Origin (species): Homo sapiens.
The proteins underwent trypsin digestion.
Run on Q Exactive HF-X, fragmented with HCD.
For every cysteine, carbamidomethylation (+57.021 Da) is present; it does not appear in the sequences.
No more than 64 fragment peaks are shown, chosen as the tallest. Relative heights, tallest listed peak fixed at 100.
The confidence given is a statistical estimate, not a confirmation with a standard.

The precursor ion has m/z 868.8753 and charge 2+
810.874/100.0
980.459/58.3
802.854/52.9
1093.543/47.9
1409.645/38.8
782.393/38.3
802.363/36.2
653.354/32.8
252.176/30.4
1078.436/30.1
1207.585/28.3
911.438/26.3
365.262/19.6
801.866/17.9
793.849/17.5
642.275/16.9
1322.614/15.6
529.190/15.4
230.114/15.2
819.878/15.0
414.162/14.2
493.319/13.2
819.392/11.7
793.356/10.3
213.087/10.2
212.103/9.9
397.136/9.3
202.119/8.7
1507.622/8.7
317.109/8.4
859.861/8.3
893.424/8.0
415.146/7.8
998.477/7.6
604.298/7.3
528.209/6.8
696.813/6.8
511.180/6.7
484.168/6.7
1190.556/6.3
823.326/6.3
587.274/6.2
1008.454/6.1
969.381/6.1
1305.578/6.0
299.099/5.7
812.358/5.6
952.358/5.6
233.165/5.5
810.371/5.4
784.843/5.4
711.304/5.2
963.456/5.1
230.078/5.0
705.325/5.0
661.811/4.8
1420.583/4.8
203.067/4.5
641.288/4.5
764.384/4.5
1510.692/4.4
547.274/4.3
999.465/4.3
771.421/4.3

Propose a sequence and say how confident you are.
QTSDNLS[+79.9663]EECQLAR[+6.0201]
Estimated probability: 0.90
Not ruled out: nothing close

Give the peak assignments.
a2 (202.12) | int. SD (203.07) | b2-H2O (212.10) | b2-NH3 (213.09) | int. DN (230.08) | b2 (230.11) | y2 (252.18) | int. SDN-H2O (299.10) | int. SDN (317.11) | y3 (365.26) | b4-H2O (414.16) | b4-NH3 (415.15) | y4 (493.32) | b5-H2O (528.21) | b5-NH3 (529.19) | y9-H3PO4(2+) (547.27) | y10-H3PO4(2+) (604.30) | b6-H2O (641.29) | b6-NH3 (642.28) | y5 (653.35) | y11-H3PO4(2+) (661.81) | y12-H3PO4(2+) (705.33) | y6-H2O (764.38) | y6 (782.39) | parent-H3PO4(2+) (819.88) | parent-H2O(2+) (859.86) | y7-H2O (893.42) | y7 (911.44) | y8-H3PO4 (980.46) | y8 (1078.44) | y9-H3PO4 (1093.54) | y10-H3PO4 (1207.59) | y11-H3PO4 (1322.61) | y12-H3PO4 (1409.65) | y11 (1420.58) | y12 (1507.62) | y13-H3PO4 (1510.69)